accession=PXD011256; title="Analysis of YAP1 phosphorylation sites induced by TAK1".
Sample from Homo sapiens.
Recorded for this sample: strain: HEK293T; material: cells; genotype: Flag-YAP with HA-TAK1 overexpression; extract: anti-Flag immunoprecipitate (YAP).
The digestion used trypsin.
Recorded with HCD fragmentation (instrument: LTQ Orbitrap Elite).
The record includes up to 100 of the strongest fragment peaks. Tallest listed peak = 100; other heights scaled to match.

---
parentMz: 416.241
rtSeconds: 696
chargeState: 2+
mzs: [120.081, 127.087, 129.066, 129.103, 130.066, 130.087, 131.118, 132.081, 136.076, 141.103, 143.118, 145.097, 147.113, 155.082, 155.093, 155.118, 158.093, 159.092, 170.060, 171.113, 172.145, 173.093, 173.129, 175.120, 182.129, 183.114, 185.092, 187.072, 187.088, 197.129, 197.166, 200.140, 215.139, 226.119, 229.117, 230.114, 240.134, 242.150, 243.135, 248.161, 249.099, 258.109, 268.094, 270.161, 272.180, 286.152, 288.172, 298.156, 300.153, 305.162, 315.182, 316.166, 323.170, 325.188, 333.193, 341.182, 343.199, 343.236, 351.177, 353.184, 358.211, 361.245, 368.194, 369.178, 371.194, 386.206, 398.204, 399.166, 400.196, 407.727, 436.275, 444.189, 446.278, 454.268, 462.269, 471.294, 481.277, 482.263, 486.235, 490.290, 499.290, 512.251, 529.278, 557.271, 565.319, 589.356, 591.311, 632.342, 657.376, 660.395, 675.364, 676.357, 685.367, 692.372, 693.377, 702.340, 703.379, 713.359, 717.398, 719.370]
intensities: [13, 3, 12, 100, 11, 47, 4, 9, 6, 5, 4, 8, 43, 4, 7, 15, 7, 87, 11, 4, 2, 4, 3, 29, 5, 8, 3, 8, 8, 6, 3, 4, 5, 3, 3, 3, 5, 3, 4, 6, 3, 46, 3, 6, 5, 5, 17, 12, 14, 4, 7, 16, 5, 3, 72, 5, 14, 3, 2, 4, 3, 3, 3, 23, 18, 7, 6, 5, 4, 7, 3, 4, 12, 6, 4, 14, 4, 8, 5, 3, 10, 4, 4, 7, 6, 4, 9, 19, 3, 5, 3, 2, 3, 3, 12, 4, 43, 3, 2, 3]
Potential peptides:
1. KAGEIWK, probability 99%
Mods: none; Formula: C39H62N10O10; Bond coverage: 5 of 6; Source protein: FACT complex subunit SSRP1 (SSRP1, Q08945); Location: 580-586; Precursor neutral mass: 830.467 Da; Residues whose order the peaks leave open: G3-E4
What each peak is: int AG 129.07 | y1-H2O 129.10 | y1-NH3 130.09 | y1 147.11 | imm. W 159.09 | a2 172.15 | b2-H2O 182.13 | b2-NH3 183.11 | b4-NH3^2 185.09 | int GE 187.07 | b2 200.14 | int EI-CO 215.14 | b3-NH3 240.13 | int EI 243.14 | int AGE 258.11 | y2-H2O 315.18 | y2-NH3 316.17 | y2 333.19 | a4 358.21 | b4-H2O 368.19 | b4-NH3 369.18 | int AGEI 371.19 | b4 386.21 | precursor-NH3^2 407.73 | y3 446.28 | a5 471.29 | b5-H2O 481.28 | b5-NH3 482.26 | int GEIW 486.24 | b5 499.29 | y5 632.34 | a6 657.38 | b6 685.37 | y6 703.38